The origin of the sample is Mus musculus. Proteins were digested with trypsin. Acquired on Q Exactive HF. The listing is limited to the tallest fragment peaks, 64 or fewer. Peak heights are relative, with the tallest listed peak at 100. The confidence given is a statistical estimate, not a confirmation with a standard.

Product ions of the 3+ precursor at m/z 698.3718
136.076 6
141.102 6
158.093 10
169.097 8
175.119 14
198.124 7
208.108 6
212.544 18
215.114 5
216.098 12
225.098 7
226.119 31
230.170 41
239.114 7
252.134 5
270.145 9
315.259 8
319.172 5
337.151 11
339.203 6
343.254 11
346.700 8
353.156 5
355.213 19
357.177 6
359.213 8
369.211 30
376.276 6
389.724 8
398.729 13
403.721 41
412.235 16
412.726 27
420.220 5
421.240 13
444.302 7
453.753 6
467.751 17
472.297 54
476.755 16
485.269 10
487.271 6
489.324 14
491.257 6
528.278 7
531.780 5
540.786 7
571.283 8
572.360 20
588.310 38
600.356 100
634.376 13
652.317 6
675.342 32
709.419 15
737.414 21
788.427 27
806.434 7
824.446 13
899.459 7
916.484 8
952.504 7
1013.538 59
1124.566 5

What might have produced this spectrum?
(tmt)-LEQHSQQPQLSPATSGR
Match confidence: almost certain

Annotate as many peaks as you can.
141.102: int PA-CO, 158.093: y(1)-NH3, 169.097: int PA, 175.119: y(1), 198.124: int QP-CO, 215.114: y(2)-NH3, 216.098: int SQ, 225.098: int HS, 226.119: int QP, 230.170: whole tag, 252.134: int PAT-H2O, 270.145: int PAT, 315.259: a(1), 319.172: y(3), 339.203: int PQL, 343.254: b(1), 353.156: int QHS, 357.177: int SPAT, 369.211: b(4)^2, 403.721: b(5)-H2O^2, 412.726: b(5)^2, 420.220: y(4), 444.302: a(2), 467.751: b(6)-H2O^2, 472.297: b(2), 476.755: b(6)^2, 491.257: y(5), 531.780: b(7)-H2O^2, 540.786: b(7)^2, 571.283: y(6)-NH3, 572.360: a(3), 588.310: y(6), 600.356: b(3), 675.342: y(7), 709.419: a(4), 737.414: b(4), 788.427: y(8), 806.434: b(5)-H2O, 824.446: b(5), 899.459: y(9)-NH3, 916.484: y(9), 952.504: b(6), 1013.538: y(10), 1124.566: y(11)-NH3

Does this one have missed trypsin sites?
It has none.

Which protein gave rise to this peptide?
Torsin-1A-interacting protein 1 (Tor1aip1, Q921T2), residues 130 to 146.

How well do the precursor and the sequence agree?
+3.4 ppm, based on a calculated m/z of 698.3694.